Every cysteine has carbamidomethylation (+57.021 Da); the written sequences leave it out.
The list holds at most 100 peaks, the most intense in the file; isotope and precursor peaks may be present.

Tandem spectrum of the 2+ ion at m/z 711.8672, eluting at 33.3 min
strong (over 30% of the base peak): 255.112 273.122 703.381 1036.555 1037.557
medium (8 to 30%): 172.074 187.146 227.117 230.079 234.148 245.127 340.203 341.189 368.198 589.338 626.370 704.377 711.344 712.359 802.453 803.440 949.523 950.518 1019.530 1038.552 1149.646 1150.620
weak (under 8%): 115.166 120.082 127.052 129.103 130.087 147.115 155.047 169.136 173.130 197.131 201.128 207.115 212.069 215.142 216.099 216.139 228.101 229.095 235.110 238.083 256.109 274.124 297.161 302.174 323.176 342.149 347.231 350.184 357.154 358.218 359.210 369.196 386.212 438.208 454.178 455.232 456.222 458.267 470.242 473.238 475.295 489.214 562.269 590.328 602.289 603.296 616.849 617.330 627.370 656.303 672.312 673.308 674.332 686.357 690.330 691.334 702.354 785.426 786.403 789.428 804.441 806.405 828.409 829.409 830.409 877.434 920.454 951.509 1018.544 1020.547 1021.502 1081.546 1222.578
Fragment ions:
  359.210 y3
  626.370 y6
  789.428 y7
  920.454 y8
  1021.502 y9
  1222.578 y12
  245.127 y2-NH3
  341.189 y3-H2O
  386.212 y7-H2O^2+
  603.296 y12-NH3^2+
  297.161 b4-H2O
  173.130 a2
  627.370 y6 isotope
Candidate peptides:
#1 LSGGSTMYPGLPSR	0.60

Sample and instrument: Source species: Homo sapiens. Sample conditions: strain: HK-2; material: cells. The proteins had been digested by trypsin. Fragment spectra were generated by HCD and measured on Q Exactive.